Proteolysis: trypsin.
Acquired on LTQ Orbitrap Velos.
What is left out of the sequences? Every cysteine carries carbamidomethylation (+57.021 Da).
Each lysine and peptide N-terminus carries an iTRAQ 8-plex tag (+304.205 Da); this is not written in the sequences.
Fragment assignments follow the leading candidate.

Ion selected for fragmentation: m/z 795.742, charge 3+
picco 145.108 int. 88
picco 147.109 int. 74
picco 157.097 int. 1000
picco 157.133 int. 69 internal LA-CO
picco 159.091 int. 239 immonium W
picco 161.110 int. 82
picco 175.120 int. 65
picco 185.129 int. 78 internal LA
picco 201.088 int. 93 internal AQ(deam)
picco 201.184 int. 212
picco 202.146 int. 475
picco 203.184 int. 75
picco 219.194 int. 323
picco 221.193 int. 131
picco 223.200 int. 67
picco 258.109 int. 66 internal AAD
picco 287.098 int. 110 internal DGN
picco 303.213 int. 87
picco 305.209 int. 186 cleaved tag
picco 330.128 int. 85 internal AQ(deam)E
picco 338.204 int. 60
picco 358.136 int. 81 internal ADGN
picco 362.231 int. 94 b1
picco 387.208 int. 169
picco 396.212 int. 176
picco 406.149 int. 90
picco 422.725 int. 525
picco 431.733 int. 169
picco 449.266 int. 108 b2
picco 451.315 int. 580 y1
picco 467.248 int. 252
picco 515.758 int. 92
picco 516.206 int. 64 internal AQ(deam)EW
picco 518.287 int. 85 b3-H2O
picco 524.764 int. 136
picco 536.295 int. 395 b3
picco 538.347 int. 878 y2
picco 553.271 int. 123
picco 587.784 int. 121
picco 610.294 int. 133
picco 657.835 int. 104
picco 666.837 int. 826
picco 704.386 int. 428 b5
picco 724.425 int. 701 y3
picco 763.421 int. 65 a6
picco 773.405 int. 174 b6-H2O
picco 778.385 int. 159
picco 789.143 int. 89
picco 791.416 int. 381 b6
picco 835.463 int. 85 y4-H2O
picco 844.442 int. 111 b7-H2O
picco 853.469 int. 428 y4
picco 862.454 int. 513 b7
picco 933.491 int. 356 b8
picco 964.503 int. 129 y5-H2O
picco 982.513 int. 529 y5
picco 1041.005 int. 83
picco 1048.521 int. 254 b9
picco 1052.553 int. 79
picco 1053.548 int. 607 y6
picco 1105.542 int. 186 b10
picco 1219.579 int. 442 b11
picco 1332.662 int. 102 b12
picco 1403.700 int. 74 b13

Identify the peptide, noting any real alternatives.
GSSPASAADGNLAQ(deam)EWSK [confident]

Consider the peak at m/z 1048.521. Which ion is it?
Peak at m/z 1048.521, assigned b9: the first 9 residues (GSSPASAAD), charge 1+.